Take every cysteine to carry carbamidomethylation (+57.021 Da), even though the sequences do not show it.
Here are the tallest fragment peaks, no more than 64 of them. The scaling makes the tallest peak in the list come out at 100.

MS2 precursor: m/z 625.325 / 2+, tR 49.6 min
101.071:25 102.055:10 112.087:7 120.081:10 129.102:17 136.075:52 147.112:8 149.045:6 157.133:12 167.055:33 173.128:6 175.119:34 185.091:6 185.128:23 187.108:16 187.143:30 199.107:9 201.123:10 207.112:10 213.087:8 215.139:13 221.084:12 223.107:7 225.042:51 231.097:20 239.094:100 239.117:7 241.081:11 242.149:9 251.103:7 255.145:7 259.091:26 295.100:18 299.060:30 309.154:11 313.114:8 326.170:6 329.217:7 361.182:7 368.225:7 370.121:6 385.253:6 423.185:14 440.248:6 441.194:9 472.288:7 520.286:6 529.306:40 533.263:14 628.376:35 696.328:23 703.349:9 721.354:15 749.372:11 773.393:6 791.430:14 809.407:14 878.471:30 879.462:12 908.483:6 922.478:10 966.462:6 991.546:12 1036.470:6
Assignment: EEISYVGSPLR [secure]
PTMs: none | Chemical formula: C55H88N14O19 | Calculated mass: 1248.6350 Da | Matched intensity: 32% | Source protein: Putative Transcriptional regulator, Crp/Fnr family (NITMOv2_3278, A0A0K2GFE2) | Protein positions: 35-45 | Precursor neutral mass: 1248.635 Da | Residues the ladder does not order: P9-L10
Labelled peaks: a1 102.055, R-NH3 immonium 112.087, Y immonium 136.075, y1 175.119, a2 231.097, b2-H2O 241.081, b2 259.091, y3-NH3 368.225, y3 385.253, b4-H2O 441.194, y4 472.288, y5 529.306, y6 628.376, y7 791.430, y8 878.471, y9 991.546

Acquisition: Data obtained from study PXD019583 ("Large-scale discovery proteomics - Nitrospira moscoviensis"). The sample under study is from Nitrospira moscoviensis. Sample conditions: run type: fraction series; strain: M-1; genome: NZ_CP011801.1; material: cells; medium: NOB mineral salts medium with nitrite; setting: membrane bioreactor, steady state; extract: soluble protein fraction, high pH reversed-phase fractionated; fraction: high pH fraction 3. The protein sample was treated with trypsin for digestion. Measurements were performed with Q Exactive as the instrument.